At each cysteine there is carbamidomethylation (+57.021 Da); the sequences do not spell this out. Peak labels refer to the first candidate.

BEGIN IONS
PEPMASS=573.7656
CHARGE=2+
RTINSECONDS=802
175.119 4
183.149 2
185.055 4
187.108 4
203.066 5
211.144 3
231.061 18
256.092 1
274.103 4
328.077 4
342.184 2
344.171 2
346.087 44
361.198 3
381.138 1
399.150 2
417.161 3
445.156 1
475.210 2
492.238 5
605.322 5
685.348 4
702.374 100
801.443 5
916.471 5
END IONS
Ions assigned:
175.119,y1
361.198,y2
492.238,y3
605.322,y4
702.374,y5
801.443,y6
916.471,y7
231.061,b2
346.087,b3
445.156,b4
344.171,y2-NH3
475.210,y3-NH3
685.348,y5-NH3
328.077,b3-H2O
203.066,a2
417.161,a4
183.149,int. PL-CO
211.144,int. PL
342.184,int. PLM
Peptide candidates: {"DDDVPLMWR": 0.99}
Mods: none
Calculated mass: 1145.5175 Da
Matched intensity: 93%
Cleavages seen: 7 of 8
Neutral mass: 1145.517 Da
Residues whose order the peaks leave open: none

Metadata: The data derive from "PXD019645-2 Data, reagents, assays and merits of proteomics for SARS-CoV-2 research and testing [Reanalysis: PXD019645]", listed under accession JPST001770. The peptides result from digestion with trypsin. The measurements were made on Orbitrap Fusion Lumos.